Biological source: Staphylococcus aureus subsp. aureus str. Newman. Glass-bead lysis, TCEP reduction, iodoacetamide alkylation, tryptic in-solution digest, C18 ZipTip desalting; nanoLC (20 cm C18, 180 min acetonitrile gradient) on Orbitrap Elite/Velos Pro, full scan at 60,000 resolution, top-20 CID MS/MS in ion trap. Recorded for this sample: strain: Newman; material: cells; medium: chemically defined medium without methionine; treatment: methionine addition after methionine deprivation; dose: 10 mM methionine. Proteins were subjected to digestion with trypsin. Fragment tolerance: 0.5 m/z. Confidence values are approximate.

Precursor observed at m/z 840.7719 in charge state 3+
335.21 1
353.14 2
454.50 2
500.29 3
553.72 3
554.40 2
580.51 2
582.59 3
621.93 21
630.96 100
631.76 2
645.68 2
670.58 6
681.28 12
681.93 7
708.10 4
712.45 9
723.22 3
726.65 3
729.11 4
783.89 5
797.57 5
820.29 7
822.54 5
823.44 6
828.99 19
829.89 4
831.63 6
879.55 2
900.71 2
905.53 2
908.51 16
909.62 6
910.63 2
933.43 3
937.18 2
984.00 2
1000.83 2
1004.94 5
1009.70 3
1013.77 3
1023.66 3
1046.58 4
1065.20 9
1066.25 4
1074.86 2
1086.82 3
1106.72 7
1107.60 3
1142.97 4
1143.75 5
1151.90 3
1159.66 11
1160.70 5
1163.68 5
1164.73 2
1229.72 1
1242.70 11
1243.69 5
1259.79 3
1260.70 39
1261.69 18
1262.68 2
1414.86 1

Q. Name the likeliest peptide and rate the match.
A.
1) MYYHQPLLLTPGPTPVPDAIMR[Label:13C(6)15N(4)]	0.99

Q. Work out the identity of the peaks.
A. y4 500.29, y6 712.45, y8 908.51, y9 1009.70, y10 1106.72, y11 1163.68, y11++ 582.59, y13++ 681.28, b7 933.43, b9 1159.66, b12 1414.86, b12++ 708.10, y12-H2O++ or b10-H2O++ 621.93, y12++ or b10++ 630.96, b10-H2O or y12-H2O 1242.70, y12 or b10 1260.70, y8 isotope 909.62, y10 isotope 1107.60, b9 isotope 1160.70, y11 isotope 1164.73

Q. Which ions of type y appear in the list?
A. y4, y6, y8, y9, y10, y11 and y13.

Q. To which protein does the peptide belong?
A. Aminotransferase, class V (NWMN_1616, A0A0H3K8Z8), residues 1 to 22.

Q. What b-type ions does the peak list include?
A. b7, b9 and b12.